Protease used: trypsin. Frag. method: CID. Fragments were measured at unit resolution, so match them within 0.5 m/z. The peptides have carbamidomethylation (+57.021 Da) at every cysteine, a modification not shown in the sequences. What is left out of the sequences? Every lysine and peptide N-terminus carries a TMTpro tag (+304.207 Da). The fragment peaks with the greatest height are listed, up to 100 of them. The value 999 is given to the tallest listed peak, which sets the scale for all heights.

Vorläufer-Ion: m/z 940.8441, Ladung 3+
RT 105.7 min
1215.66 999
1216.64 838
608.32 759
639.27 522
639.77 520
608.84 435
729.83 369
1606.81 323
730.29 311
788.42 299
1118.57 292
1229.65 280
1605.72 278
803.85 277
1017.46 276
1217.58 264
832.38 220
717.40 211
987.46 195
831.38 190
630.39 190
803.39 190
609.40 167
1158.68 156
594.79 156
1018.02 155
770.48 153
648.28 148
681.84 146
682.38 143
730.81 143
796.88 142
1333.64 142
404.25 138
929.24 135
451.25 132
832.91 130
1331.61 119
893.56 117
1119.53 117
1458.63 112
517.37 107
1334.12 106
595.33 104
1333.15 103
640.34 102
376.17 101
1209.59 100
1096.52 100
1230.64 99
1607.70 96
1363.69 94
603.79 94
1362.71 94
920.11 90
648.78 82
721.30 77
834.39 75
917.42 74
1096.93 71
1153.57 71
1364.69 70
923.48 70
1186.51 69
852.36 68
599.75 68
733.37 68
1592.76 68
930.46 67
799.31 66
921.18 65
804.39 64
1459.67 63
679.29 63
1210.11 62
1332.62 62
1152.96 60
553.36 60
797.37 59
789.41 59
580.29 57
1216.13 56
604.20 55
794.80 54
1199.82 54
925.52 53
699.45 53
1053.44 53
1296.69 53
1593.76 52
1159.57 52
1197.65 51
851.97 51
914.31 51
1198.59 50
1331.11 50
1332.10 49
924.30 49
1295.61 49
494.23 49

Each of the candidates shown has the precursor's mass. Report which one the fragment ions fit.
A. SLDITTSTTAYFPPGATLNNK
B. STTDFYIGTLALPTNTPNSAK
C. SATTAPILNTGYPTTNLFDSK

A = SLDITTSTTAYFPPGATLNNK.

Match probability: 0.99
Interpreted peaks: y1 451.25; y3 679.29; y5 893.56; y8 1118.57; y9 1215.66; y9++ 608.32; y10 1362.71; y10++ 681.84; y19++ 1158.68; b4 733.37; b5 834.39; b10 1295.61; b10++ 648.28; b11 1458.63; b11++ 729.83; b12 1605.72; b12++ 803.85; b13++ 851.97; b15++ 929.24; y9-H2O 1197.65; b6-H2O 917.42; b10-H2O++ 639.27; b15-H2O++ 920.11; y8 13C 1119.53; y10 13C 1363.69; b11 13C 1459.67; b12 13C 1606.81